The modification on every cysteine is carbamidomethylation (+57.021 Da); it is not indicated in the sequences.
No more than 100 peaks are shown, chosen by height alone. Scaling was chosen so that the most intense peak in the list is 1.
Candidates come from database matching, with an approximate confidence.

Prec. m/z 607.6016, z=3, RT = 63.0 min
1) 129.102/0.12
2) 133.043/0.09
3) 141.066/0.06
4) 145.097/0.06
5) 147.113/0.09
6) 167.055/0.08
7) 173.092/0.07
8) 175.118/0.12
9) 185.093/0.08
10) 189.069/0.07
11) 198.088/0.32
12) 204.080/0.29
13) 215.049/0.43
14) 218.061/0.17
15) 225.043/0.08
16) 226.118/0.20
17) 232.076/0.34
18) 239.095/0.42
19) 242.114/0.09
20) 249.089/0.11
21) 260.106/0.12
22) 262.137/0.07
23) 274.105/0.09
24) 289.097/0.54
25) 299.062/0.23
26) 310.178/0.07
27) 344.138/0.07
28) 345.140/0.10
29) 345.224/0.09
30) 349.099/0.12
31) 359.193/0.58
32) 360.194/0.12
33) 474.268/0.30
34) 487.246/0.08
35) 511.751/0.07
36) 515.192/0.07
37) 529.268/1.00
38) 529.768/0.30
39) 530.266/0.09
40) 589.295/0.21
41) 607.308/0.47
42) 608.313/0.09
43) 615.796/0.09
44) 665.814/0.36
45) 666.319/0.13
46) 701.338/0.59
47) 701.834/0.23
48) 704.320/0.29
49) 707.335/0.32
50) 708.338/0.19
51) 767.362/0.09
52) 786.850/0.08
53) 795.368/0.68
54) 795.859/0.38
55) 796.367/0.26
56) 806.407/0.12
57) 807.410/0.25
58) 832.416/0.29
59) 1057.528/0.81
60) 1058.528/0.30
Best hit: ACGMATGDPQKDDEAVR 99%
Mods: only the fixed ones | Formula: C71H117N23O29S2 | Theoretical neutral mass: 1819.7829 Da | Precursor mass error: +0.0 ppm | Protein match: BZIP domain-containing protein (gei-4, H2L0F6) | Taxon: Caenorhabditis elegans | Neutral mass: 1819.783 Da | Order not fixed by the main ion series: A1-C2, T6-D8, P9-Q10, A15-V16
Peaks accounted for: 175.118 (y1), 345.224 (y3), 474.268 (y4), 589.295 (y5), 704.320 (y6), 832.416 (y7), 1057.528 (y9), 529.268 (y9^2), 665.814 (y12^2), 701.338 (y13^2), 795.368 (y15^2), 232.076 (b2), 289.097 (b3), 786.850 (y15-17^2), 204.080 (a2), 145.097 (int AT-28), 173.092 (int AT), 189.069 (int GM), 218.061 (int CG), 226.118 (int PQ), 260.106 (int GMA), 274.105 (int TGD), 345.140 (int ATGD), 349.099 (int CGM), 133.043 (imm(C(cam))), 529.768 (y9^2 iso1), 530.266 (y9^2 iso2), 666.319 (y12^2 iso1), 701.834 (y13^2 iso1), 1058.528 (y9 iso1)

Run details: The material is from Caenorhabditis elegans. Sample details: material: whole animals, neuronal proteins labelled by TurboID; genotype: pan-neuronal pkc-1(A160E) gain of function; pan-neuronal TurboID; time: young adult; extract: streptavidin-enriched proteins, total peptides. The protein sample was treated with trypsin for digestion. MS2 spectra: HCD, acquired on Q Exactive HF.